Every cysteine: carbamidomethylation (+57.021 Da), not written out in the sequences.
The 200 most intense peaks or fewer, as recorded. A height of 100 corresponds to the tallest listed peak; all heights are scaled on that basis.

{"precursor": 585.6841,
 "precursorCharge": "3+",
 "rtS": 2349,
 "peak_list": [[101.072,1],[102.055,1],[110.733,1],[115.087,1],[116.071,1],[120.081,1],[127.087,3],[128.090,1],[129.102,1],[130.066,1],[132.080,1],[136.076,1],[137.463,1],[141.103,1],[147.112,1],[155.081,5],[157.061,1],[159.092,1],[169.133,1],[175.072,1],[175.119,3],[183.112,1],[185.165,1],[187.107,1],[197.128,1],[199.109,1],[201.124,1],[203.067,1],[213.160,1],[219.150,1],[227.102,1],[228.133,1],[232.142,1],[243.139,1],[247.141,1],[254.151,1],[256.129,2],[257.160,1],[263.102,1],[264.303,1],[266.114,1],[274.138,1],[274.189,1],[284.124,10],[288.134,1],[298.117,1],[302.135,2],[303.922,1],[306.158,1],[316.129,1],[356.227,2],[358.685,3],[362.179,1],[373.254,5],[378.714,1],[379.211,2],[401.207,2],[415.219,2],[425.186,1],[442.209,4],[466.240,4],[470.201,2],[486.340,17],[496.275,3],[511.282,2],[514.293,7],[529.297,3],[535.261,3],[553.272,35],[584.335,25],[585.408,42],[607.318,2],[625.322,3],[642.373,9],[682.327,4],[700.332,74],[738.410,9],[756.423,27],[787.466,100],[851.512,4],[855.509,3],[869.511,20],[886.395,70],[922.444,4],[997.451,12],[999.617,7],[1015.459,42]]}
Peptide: INKGTIEIVSDVIVVR, almost certain, 99%
Elemental formula: C78H139N21O24
Theoretical neutral mass: 1754.0302 Da
Bond coverage: 10 of 15
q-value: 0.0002
Observed mass: 1754.030 Da
Peak identities:
102.055 → E immonium
175.119 → y_1
228.133 → b_2
257.160 → y_2-NH3
274.189 → y_2
284.124 → internal VSD-H2O
302.135 → internal VSD
356.227 → b_3
373.254 → y_3
378.714 → b_7^2+
415.219 → internal IVSD
486.340 → y_4
514.293 → b_5
738.410 → b_7-H2O
756.423 → b_7
787.466 → y_7
851.512 → b_8-H2O
869.511 → b_8
999.617 → y_9

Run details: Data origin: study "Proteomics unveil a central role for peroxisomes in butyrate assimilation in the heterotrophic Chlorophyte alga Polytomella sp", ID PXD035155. The sample was sourced from Polytomella sp. SAG 198.80. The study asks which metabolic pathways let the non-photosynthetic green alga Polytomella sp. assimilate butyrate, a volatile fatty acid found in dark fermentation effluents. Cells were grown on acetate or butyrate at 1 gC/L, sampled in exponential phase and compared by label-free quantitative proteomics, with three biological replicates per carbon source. The sample: strain: SAG 198.80; material: cells; medium: HBP medium with butyrate (1 gC/L); time: exponential growth phase. The digestion used trypsin. The spectra were recorded on Q Exactive HF.